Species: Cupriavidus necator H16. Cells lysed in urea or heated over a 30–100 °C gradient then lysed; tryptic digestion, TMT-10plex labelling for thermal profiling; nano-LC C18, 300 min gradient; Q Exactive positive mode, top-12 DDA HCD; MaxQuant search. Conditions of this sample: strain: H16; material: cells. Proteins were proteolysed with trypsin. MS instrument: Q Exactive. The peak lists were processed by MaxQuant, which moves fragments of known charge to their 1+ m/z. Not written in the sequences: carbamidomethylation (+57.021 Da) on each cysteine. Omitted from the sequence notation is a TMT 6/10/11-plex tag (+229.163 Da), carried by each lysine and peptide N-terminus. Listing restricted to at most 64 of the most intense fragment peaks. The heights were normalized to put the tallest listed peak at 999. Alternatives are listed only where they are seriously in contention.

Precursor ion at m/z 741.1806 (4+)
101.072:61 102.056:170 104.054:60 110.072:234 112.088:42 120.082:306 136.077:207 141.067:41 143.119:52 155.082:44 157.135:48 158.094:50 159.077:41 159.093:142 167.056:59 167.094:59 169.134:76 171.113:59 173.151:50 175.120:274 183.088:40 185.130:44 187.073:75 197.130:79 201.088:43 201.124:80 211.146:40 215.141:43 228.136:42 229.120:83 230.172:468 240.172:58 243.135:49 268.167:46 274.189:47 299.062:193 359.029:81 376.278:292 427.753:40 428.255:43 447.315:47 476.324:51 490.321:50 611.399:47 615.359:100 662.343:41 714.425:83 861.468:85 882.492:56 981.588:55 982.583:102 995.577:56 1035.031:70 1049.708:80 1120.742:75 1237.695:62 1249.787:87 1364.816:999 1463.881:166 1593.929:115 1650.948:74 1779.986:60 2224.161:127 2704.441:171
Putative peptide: AGRPLLIVAEDVEGEALATLVVNNIR [fairly high, 90%]
PTMs: only the fixed ones | Theoretical neutral mass: 2960.6862 Da | Intensity explained: 39% | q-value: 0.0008 | Source protein: Chaperonin GroEL (groEL, Q0KDR7) | Residues: 243-268 | Taxon: Cupriavidus necator | Measured neutral mass: 2960.693 Da
Explained peaks: 102.056 imm. E; 112.088 imm. R-NH3; 158.094 y1-NH3; 175.120 y1; 230.172 tag ion; 615.359 y5; 714.425 y6; 981.588 y9-H2O; 1049.708 b8; 1120.742 b9; 1249.787 b10; 1364.816 b11; 1463.881 b12